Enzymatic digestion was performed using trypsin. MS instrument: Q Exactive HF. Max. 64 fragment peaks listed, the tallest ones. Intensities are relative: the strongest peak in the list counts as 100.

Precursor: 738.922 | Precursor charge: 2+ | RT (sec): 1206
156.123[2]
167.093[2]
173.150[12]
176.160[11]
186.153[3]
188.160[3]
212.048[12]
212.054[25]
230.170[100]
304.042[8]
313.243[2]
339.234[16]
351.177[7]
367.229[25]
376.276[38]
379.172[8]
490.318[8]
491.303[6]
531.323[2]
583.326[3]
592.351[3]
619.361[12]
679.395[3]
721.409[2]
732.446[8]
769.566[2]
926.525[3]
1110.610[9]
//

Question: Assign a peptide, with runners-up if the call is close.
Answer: [TMT6plex]-HPSGHLENK[TMT6plex] (99%)

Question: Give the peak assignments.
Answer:
tag ion	230.170
a(1)	339.234
b(1)	367.229
y(1)	376.276
int PSGH	379.172
y(2)	490.318
y(3)	619.361
y(4)	732.446
y(6)	926.525
y(8)	1110.610